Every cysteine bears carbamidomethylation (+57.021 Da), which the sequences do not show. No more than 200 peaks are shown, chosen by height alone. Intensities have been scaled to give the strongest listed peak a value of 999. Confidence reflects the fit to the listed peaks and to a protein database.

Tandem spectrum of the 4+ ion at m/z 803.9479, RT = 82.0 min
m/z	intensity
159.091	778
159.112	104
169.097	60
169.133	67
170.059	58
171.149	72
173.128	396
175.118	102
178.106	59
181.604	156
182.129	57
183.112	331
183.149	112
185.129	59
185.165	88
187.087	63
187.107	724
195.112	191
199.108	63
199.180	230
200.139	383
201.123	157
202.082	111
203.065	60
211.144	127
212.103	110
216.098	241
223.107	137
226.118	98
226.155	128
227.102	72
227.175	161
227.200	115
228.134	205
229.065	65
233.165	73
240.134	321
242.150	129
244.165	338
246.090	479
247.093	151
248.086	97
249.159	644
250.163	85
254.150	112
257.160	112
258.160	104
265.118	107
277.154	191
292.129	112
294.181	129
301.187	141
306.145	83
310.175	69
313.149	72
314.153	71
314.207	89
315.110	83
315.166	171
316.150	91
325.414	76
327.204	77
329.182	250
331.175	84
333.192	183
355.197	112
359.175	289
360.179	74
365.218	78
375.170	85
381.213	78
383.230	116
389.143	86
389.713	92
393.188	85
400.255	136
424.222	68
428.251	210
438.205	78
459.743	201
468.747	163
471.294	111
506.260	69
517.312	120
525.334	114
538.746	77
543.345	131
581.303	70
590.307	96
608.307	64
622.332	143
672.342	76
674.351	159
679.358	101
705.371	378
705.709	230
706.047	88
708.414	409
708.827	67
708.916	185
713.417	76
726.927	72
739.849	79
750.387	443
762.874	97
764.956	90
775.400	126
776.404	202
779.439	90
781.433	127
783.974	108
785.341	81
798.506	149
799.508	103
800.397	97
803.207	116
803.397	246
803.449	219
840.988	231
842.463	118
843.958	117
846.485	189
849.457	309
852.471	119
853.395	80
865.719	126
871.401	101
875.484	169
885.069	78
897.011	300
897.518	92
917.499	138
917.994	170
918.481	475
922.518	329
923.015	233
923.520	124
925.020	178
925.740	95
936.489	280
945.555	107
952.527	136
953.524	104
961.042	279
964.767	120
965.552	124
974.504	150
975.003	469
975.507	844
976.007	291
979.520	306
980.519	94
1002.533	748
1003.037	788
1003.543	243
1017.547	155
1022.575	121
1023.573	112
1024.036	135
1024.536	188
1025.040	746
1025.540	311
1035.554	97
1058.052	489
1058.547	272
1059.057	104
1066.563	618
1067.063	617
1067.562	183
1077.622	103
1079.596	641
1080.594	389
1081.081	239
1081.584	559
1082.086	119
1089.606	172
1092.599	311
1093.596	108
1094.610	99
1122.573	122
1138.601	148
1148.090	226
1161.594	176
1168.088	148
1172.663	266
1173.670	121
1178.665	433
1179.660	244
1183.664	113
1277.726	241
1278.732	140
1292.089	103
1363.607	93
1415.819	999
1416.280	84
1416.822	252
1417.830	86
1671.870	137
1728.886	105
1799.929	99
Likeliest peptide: AAASHALGAVSVGSLQTYLPLILHEIEVQPK
ID confidence: 90%
Formula: C146H238N38O43
Calculated monoisotopic mass: 3211.7605 Da
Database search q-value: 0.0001
Protein: Cullin-associated NEDD8-dissociated protein 1 (Cand1, Q9VKY2)
Residues: 885-915
Precursor neutral mass: 3211.762 Da
Residues whose order the peaks leave open: A1-H5, A6-L7, G13-S14, P20-L23, I26-E27, V28-Q29, P30-K31
Fragment annotation: 244.165 (y2); 471.294 (y4); 713.417 (y6); 842.463 (y7); 979.520 (y8); 1415.819 (y12); 708.414 (y12²⁺); 764.956 (y13²⁺); 846.485 (y14²⁺); 897.011 (y15²⁺); 961.042 (y16²⁺); 1089.606 (y19²⁺); 438.205 (b5); 622.332 (b7); 679.358 (b8); 750.387 (b9); 849.457 (b10); 936.489 (b11); 468.747 (b11²⁺); 1035.554 (b12); 590.307 (b14²⁺); 226.155 (y2-H2O); 355.197 (y3-NH3); 952.527 (y16-NH3²⁺); 331.175 (b8-H2O²⁺); 918.481 (b11-H2O); 459.743 (b11-H2O²⁺); 1017.547 (b12-H2O); 1161.594 (b14-H2O); 581.303 (b14-H2O²⁺); 228.134 (int. GAV); 242.150 (int. ALG); 315.166 (int. GAVS); 329.182 (int. SLQ); 506.260 (int. LQTY); 708.916 (y12²⁺ isotope); 897.518 (y15²⁺ isotope); 980.519 (y8 isotope); 1416.822 (y12 isotope); 1417.830 (y12 2nd isotope)

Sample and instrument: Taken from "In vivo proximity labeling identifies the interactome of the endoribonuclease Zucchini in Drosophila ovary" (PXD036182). Derived from Drosophila melanogaster. The sample: material: ovary; genotype: transgenic Zucchini-TurboID; treatment: bait: Zucchini-TurboID; extract: streptavidin-enriched biotinylated peptides. Peptides were produced with trypsin as the protease. Run on Orbitrap Eclipse, fragmented with HCD.